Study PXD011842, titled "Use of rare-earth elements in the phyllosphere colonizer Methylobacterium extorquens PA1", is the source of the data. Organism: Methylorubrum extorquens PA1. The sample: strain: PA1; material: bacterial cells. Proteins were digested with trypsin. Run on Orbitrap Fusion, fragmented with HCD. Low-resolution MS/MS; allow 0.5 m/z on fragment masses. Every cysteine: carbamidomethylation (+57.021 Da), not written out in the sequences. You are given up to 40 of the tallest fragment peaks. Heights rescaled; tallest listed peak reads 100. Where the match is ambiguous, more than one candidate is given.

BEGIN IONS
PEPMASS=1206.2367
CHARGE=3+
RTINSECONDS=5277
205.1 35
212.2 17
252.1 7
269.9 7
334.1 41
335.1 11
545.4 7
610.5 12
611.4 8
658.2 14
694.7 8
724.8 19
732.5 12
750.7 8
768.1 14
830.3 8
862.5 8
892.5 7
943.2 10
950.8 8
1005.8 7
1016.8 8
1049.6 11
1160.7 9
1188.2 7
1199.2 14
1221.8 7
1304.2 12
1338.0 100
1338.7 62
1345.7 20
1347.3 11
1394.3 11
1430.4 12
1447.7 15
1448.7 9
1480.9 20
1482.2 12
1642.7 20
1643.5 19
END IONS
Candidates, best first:
#1 M(ox)GEPNLTALPVSSYSATFTVSPEGDGSKVEWMGR | fairly high
Molecular formula: C157H242N40O54S2
Error: +0.6 ppm
Share of listed intensity explained: 46%
Neutral mass: 3615.688 Da
Labelled peaks:
* 205.1 = b(2)+
* 334.1 = b(3)+
* 658.2 = b(6)+
* 768.1 = y(14)++
* 830.3 = b(8)+
* 892.5 = y(25)+++
* 1049.6 = y(9)+
* 1304.2 = b(26)-H2O++
* 1338.0 = y(25)++
* 1394.3 = y(26)++
* 1447.7 = y(13)+
* 1448.7 = y(13)+ isotope
* 1642.7 = y(31)++